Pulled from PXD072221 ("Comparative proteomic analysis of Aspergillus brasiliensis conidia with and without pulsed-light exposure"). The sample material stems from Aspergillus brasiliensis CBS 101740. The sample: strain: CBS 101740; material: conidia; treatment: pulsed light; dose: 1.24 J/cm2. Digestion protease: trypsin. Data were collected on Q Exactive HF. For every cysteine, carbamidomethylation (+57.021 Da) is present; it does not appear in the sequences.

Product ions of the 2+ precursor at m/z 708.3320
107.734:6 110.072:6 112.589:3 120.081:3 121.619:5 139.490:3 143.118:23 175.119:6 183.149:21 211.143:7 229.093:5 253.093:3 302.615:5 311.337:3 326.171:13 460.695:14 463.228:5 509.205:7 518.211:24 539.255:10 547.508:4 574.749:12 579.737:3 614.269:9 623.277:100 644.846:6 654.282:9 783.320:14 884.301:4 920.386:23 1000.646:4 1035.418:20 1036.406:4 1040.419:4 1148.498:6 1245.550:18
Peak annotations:
175.12	y(1)+ +R
539.26	y(4)+ +SNY
654.28	y(5)+ +D
783.32	y(6)+ +E
920.39	y(7)+ +H
460.70	y(7)++
1035.42	y(8)+ +D
518.21	y(8)++
1148.50	y(9)+ +L
574.75	y(9)++
1245.55	y(10)+ +P
623.28	y(10)++
509.21	y(8)-H2O++
614.27	y(10)-H2O++
143.12	a(2)+
183.15	int PL-CO
211.14	int PL
253.09	int DH
326.17	int PLD
463.23	int PLDH
110.07	immonium H
Ranking:
1. AVPLDHEDSNYR, almost certain, 99%
Modifications: none; Precursor error: +1.2 ppm; Explained intensity: 85%; Cleavages seen: 8 of 11; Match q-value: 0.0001; Protein match: 6-phosphogluconolactonase (ASPBRDRAFT_52938, A0A1L9UTU5); Residues whose order the peaks leave open: A1-V2, S9-Y11